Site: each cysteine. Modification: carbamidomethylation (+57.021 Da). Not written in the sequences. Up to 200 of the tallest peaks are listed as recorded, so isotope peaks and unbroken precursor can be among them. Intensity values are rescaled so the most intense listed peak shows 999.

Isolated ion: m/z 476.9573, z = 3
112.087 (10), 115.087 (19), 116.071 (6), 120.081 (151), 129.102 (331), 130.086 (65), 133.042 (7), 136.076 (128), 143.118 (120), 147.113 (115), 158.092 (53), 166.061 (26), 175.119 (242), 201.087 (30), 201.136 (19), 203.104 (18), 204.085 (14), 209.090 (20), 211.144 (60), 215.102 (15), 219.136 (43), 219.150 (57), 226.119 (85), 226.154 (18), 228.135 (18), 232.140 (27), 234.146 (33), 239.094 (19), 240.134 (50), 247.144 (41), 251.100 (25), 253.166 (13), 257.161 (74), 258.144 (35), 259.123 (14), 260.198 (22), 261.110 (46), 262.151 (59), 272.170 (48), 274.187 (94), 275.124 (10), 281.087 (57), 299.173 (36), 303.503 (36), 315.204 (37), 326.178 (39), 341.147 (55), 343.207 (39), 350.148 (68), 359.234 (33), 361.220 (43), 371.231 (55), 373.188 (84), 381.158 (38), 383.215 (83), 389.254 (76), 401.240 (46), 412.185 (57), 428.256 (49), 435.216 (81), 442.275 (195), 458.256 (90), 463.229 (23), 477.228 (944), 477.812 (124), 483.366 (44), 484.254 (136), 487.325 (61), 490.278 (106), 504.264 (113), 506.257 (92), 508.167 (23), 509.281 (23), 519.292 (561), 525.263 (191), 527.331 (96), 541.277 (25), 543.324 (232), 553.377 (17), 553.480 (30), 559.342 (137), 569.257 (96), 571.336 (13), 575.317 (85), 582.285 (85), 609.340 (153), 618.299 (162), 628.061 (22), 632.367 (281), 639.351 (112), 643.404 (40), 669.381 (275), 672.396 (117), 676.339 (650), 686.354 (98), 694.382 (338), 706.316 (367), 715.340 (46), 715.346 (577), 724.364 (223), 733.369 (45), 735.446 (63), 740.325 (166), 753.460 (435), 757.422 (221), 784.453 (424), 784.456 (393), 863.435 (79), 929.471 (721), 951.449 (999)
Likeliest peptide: LKEAINKLPFQK
Confidence: fairly high, 90%
Chemical formula: C67H113N17O17
Theoretical neutral mass: 1427.8500 Da
Explained intensity: 15%
From protein: Dynamin-related GTPase (CHLRE_05g245950v5, A0A2K3DS62)
Species: Chlamydomonas reinhardtii
Order not fixed by the main ion series: L1-E3, I5-N6, P9-Q11
Interpreted peaks: 147.113 -> y1, 519.292 -> y4, 632.367 -> y5, 371.231 -> b3, 442.275 -> b4, 669.381 -> b6, 129.102 -> y1-H2O, 130.086 -> y1-NH3, 257.161 -> y2-H2O, 258.144 -> y2-NH3, 120.081 -> Imm-F

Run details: This sample is of Chlamydomonas reinhardtii origin. The protease here was trypsin. Instrument: Q Exactive HF.